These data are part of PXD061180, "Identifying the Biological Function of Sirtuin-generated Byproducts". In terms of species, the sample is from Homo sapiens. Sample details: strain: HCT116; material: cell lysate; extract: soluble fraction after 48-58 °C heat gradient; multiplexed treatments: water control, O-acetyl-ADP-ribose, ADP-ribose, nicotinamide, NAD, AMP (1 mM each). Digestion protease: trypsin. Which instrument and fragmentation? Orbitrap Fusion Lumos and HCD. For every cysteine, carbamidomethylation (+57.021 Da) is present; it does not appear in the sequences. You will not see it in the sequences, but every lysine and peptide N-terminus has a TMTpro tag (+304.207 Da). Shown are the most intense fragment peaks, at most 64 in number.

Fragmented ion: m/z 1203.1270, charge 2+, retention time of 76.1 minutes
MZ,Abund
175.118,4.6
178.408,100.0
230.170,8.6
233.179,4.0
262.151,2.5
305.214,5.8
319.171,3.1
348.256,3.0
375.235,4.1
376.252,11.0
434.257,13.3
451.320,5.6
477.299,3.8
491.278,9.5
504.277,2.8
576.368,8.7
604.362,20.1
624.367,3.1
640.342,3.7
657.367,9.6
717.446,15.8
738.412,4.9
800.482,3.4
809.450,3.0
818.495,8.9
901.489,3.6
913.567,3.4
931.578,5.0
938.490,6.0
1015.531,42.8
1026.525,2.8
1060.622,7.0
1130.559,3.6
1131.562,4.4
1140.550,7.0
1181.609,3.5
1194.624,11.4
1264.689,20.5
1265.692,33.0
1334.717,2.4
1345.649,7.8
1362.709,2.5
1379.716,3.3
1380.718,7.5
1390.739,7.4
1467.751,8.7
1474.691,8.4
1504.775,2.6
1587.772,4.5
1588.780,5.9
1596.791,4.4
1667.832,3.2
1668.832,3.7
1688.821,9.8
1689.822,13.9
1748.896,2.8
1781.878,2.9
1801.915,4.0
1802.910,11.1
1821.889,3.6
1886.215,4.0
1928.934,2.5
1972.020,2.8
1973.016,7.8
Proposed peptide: EGIITIESQDGGPFPQLGSR, probable, 90%
Formula: C99[13C]7H170N26[15N]2O35
Calculated mass: 2404.2559 Da
Explained intensity: 47%
Source protein: Integrin beta-4 (ITGB4, P16144)
Measured neutral mass: 2404.239 Da
Order taken from the database: S8-Q9, P13-F14, P15-L17
Annotation:
175.118 → y1
262.151 → y2
305.214 → whole tag
319.171 → y3
434.257 → b1
491.278 → b2
576.368 → a3
604.362 → b3
640.342 → y6-17
657.367 → y6
717.446 → b4
800.482 → b5-18
818.495 → b5
901.489 → y8
913.567 → b6-18
931.578 → b6
1015.531 → y10
1060.622 → b7
1130.559 → y11
1131.562 → y11 iso1
1194.624 → precursor-17^2+
1345.649 → y13
1390.739 → b10
1474.691 → y14
1504.775 → b12
1587.772 → y15
1588.780 → y15 iso1
1688.821 → y16
1689.822 → y16 iso1
1748.896 → b14
1801.915 → y17
1972.020 → y19